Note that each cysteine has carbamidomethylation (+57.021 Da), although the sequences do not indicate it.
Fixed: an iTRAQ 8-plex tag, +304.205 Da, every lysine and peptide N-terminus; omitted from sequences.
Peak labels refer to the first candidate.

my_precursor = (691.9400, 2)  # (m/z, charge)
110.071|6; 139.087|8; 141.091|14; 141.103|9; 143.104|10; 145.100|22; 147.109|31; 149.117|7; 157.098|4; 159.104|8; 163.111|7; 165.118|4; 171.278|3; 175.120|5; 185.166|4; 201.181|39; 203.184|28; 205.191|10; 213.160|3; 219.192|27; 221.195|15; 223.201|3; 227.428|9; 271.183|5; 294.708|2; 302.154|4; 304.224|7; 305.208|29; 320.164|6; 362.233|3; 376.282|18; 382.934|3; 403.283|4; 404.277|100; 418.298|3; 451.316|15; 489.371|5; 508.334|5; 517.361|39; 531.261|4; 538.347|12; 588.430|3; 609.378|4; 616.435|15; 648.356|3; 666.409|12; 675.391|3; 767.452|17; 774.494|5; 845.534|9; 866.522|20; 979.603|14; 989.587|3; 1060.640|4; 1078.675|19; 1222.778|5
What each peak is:
ion	m/z
y1	451.32
y2	538.35
y3	609.38
y4	666.41
y5	767.45
y6	866.52
y7	979.60
b1	404.28
b2	517.36
b3	616.44
b5	774.49
b6	845.53
a1	376.28
a2	489.37
a3	588.43
int(IV-28)	185.17
int(IV)	213.16
whole tag	305.21
Leading candidate: VIVTGASK (confidence 0.99)
Elemental formula: C48[13C]14H111N15[15N]2O17
Neutral mass: 1381.865 Da
Order taken from the database: none

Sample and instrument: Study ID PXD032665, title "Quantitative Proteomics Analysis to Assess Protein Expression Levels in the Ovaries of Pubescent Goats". The sample under study is from Capra hircus. The sample: strain: Anhui white goat; material: ovary; itraq mix: prepubertal and pubertal ovaries. Proteins were proteolysed with trypsin. Run on Q Exactive HF.